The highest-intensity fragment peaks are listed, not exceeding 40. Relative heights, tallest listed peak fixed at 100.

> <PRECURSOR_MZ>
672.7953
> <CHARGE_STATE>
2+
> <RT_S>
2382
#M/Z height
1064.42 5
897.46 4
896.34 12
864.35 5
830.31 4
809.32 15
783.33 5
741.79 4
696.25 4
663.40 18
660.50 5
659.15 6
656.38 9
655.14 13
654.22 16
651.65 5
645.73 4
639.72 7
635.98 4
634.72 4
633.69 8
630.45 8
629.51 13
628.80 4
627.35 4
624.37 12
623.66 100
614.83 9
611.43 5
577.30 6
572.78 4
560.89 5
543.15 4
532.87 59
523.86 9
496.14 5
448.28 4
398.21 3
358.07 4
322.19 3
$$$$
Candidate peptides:
1) S(ph)LPASPSTSDFR: 0.98
Elemental formula: C54H86N15O23P
Monoisotopic mass: 1343.5759 Da
Precursor error: +0.1 ppm
Intensity explained: 49%
Bonds covered: 4 of 11
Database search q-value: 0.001
Species: Mus musculus
Residues the ladder does not order: S1-L2, P3-A4, P6-D10, F11-R12
What each peak is:
y2: 322.19
y10-H2O++: 523.86
y10++: 532.87
parent-H3PO4++: 623.66
y7: 809.32
y8: 896.34
y8 13C: 897.46
y10: 1064.42

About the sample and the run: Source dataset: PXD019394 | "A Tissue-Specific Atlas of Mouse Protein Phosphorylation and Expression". Sample species: Mus musculus. Sample details: run type: fraction series; material: testis; extract: phosphopeptides, SCX-IMAC enrichment; fraction: 4. The proteins underwent trypsin digestion. The fragmentation method was CID, and the measurements were made on LTQ Orbitrap. Fragment masses are of low resolution, good to about 0.5 m/z.